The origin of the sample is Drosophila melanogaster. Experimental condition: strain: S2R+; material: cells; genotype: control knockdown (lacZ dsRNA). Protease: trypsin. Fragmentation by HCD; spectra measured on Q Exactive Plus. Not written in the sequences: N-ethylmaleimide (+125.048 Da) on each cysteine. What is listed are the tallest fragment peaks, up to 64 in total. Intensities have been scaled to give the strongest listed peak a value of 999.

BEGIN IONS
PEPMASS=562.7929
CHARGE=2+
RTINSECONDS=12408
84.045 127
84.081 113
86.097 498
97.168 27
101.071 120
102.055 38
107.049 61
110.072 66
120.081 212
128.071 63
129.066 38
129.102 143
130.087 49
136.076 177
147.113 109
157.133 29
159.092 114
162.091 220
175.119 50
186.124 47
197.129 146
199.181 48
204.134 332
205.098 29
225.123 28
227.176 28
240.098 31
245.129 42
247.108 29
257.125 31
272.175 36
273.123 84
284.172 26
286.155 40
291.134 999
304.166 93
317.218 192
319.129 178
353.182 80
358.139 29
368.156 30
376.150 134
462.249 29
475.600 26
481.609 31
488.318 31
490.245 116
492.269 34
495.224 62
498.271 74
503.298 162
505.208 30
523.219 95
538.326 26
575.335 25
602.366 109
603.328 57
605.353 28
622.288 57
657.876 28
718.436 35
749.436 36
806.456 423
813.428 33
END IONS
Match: (+26.02)-EYGFVWIGK (0.85)
Mods: an acetaldehyde adduct on the N-terminus | Cleavages seen: 7 of 8 | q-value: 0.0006 | Protein match: Staphylococcal nuclease domain-containing protein 1 (Tudor-SN, Q9W0S7) | Location: 109-117 | Protein's organism: Drosophila melanogaster | Residues whose order the peaks leave open: E1-Y2
Peak labels: E-H2O immonium = 84.045 | K-NH3 immonium = 84.081 | L/I immonium = 86.097 | E immonium = 102.055 | F immonium = 120.081 | a1 = 128.071 | y1-H2O = 129.102 | y1-NH3 = 130.087 | Y immonium = 136.076 | y1 = 147.113 | W immonium = 159.092 | y2-H2O = 186.124 | y2 = 204.134 | int(GF) = 205.098 | int(VW) = 286.155 | a2 = 291.134 | int(GFV) = 304.166 | y3 = 317.218 | b2 = 319.129 | b3-H2O = 358.139 | b3 = 376.150 | int(GFVW) = 490.245 | a4 = 495.224 | y4 = 503.298 | b4-H2O = 505.208 | b4 = 523.219 | y5 = 602.366 | b5 = 622.288 | y6 = 749.436 | y7 = 806.456